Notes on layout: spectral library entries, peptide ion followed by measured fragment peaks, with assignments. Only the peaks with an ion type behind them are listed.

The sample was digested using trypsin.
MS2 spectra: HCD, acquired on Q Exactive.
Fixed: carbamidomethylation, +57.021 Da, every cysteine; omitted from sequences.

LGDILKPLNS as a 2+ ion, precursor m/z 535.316
84.081:8 Imm-K-NH3
86.097:100 Imm-L/I
87.056:4 Imm-N
88.040:3 y1-H2O
106.050:5 y1
143.118:11 a2
171.112:12 b2
202.082:3 y2-H2O
203.066:4 y2-NH3
220.093:6 y2
286.139:31 b3
325.187:5 int PLN
371.229:8 a4
399.223:6 b4
413.201:2 y4-NH3
430.229:18 y4
558.327:9 y5
Probability correct: 0.99

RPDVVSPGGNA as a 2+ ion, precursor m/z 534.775
87.056:24 Imm-N
90.055:4 y1
155.081:19 int PG
172.072:4 int GN
187.071:12 y2-NH3
204.098:15 y2
212.102:15 int PGG
244.093:4 y3-NH3
254.160:15 b2
261.118:5 y3
299.134:6 int SPGG
318.674:4 b6-H2O(2+)
326.144:31 int PGGN
369.186:20 b3
398.168:25 y5-NH3
415.194:56 y5
468.256:28 b4
502.225:15 y6
567.325:54 b5
626.359:5 a6
636.346:50 b6-H2O
654.358:100 b6
808.430:14 b8
865.446:27 b9
Probability correct: 0.99

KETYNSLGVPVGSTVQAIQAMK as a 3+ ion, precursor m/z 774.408
169.133:58 int VP-CO
171.112:6 int LG
173.128:7 int SL-CO
197.129:29 int VP
200.103:12 int QA
201.124:9 int SL
228.134:6 int VQ
242.149:6 int IQ
254.150:32 int GVP
258.145:7 b2
278.153:12 y2
299.171:5 int VQA
313.186:10 int QAI
341.182:10 b3-H2O
349.190:22 y3
459.237:6 y4-H2O
460.221:10 y4-NH3
477.248:22 y4
545.283:13 b10(2+)
590.334:19 y5
636.296:5 b5
656.355:6 y13-H2O(2+)
656.858:7 y13-H2O(2+) M+1
661.371:30 y6
665.363:36 y13(2+)
723.328:9 b6
772.401:18 y7-NH3
789.429:48 y7
836.411:10 b7
875.426:6 b8-H2O
888.496:26 y8
893.436:41 b8
964.512:13 a9
974.492:13 b9-H2O
975.483:11 b9-NH3
989.546:14 y9
992.504:100 b9
1133.597:60 y11
1188.624:10 b11
1232.660:10 y12
1329.718:29 y13
Probability correct: 0.99